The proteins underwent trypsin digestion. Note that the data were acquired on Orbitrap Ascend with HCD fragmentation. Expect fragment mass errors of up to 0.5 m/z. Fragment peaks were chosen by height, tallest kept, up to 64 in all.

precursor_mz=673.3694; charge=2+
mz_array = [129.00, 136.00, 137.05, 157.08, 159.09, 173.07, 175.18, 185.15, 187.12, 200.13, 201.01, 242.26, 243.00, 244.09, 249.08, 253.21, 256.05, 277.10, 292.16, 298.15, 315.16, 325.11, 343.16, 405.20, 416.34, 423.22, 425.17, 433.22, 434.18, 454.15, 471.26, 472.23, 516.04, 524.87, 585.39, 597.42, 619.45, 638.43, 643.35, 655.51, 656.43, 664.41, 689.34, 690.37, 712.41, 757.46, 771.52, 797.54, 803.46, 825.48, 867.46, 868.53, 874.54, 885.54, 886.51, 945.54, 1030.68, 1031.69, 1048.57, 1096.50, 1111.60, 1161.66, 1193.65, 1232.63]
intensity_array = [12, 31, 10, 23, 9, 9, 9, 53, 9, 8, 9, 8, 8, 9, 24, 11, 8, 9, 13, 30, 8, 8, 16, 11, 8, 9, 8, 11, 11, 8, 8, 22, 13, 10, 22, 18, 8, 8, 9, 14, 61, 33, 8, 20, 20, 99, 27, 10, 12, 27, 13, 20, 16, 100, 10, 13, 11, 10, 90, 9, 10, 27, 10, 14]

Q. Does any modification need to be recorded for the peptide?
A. Yes. The peptide carries the following: a heavy SILAC label on R12.

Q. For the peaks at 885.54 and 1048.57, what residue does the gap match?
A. The gap equals 163.03 and corresponds to tyrosine (Y), which has a residue mass of 163.06.

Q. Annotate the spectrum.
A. 136.00: imm Y | 157.08: a2 | 185.15: y1 or b2 | 256.05: y2 | 298.15: b3 | 343.16: y3 | 433.22: a4 | 472.23: y4 | 524.87: y9^2 | 585.39: y5 | 638.43: y6-H2O | 656.43: y6 | 664.41: prec-H2O^2 | 690.37: b6 | 757.46: y7 | 867.46: y8-H2O | 874.54: b8 | 885.54: y8 | 886.51: y8+i | 1048.57: y9 | 1161.66: y10 or b11 | 1232.63: y11

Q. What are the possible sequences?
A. LALYQTAIESAR[Label:13C(6)15N(4)], confident